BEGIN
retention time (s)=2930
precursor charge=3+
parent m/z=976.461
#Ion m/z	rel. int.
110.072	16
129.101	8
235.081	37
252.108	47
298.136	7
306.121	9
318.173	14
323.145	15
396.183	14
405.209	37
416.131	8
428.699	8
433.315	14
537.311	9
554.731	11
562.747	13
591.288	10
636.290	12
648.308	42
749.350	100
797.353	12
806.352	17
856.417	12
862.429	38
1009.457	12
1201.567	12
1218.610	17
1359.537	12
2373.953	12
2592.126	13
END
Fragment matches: y3 +NGK at 318.17; y4 +S at 405.21; y5 +W at 591.29; y6 +G at 648.31; y7 +T at 749.35; y8 +I at 862.43; y11 +NEL at 1218.61; b2 +NH at 252.11; b3 +A at 323.15; b7^2+ at 396.18; b9 +AF at 1009.46; b10^2+ +D at 562.75; y1-H2O at 129.10; y11-NH3 at 1201.57; b2-NH3 at 235.08; b3-NH3 at 306.12; b6-H2O at 636.29; b15-NH3^2+ at 797.35; imm H at 110.07
What it could be:
1. NHAMSIHAFDLNSDGVNELITGWSNGK 90%
Modified residues: none; Monoisotopic mass: 2926.3668 Da; Matched intensity: 79%; Source protein: BBSome complex member BBS2 (BBS2, Q9BXC9); Species: Homo sapiens; Order not shown by the fragments: N1-H2, M4-H7, A8-F9, L11-V16, N17-L19, N25-K27

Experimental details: Sample organism: Homo sapiens. The digesting enzyme was trypsin. Which fragmentation method? HCD.